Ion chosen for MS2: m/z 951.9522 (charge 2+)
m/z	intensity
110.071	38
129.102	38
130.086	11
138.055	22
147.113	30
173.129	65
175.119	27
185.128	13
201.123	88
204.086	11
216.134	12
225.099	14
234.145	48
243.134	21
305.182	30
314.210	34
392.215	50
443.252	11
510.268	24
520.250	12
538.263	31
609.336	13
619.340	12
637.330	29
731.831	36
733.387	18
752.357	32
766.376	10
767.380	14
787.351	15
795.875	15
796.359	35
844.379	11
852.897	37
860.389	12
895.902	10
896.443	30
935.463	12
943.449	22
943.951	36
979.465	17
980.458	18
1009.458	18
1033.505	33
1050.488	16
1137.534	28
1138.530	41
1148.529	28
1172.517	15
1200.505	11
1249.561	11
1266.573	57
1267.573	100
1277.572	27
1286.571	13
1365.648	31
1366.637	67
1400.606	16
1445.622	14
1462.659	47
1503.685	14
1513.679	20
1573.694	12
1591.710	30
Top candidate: LAESHVESASNMEQ(+0.98)LTR, 50%; or LAESHVESASN(+0.98)MEQLTR, 30%
Too few site-determining ions to place the modification firmly.
Marked peaks (first sequence): 110.07 [immonium H], 175.12 [y1], 185.13 [b2], 510.27 [a5], 520.25 [b5-H2O], 538.26 [b5], 609.34 [a6], 637.33 [b6], 766.38 [b7], 943.45 [prec-NH3++], 943.95 [prec-NH3++ isotope], 979.47 [y8], 1050.49 [y9], 1137.53 [y10], 1249.56 [y11-NH3], 1266.57 [y11], 1365.65 [y12]

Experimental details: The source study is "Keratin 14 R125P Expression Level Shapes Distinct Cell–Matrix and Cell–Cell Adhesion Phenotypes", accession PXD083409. Biological source: Homo sapiens. Recorded for this sample: material: integrin adhesion complexes from keratinocytes; time: 72 h culture; extract: DTBP-crosslinked integrin adhesion complex isolation, in-gel trypsin digestion. Protein digestion was performed with trypsin. These spectra were measured on Q Exactive HF.